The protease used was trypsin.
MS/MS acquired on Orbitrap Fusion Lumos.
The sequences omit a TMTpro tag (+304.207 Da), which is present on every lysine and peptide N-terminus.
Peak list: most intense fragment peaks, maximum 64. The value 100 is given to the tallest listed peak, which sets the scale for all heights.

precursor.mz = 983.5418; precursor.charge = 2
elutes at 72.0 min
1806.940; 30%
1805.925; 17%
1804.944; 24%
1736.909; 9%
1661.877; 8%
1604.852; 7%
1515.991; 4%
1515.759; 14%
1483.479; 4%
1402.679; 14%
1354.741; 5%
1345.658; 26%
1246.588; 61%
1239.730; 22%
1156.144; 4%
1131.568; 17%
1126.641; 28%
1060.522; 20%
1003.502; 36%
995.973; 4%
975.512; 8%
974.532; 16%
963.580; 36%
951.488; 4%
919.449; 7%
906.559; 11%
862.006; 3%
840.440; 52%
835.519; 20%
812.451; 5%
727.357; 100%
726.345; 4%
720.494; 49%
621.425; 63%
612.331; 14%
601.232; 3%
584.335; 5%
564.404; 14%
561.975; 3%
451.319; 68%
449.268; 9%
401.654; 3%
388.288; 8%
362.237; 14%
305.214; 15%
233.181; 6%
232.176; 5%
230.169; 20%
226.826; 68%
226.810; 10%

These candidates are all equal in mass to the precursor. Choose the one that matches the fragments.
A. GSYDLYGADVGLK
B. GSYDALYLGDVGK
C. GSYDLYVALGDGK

Best fit: A
Ion matches (b and y): 23 for A, 9 for B and 13 for C.

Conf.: 99%
Fragment matches: 451.319 = y1; 564.404 = y2; 621.425 = y3; 720.494 = y4; 835.519 = y5; 906.559 = y6; 963.580 = y7; 1126.641 = y8; 1239.730 = y9; 1354.741 = y10; 1604.852 = y12; 362.237 = b1; 449.268 = b2; 612.331 = b3; 727.357 = b4; 840.440 = b5; 1003.502 = b6; 1060.522 = b7; 1131.568 = b8; 1246.588 = b9; 1345.658 = b10; 1402.679 = b11; 1515.759 = b12; 584.335 = a3; 812.451 = a5; 975.512 = a6; 974.532 = precursor-18(2+); 305.214 = whole tag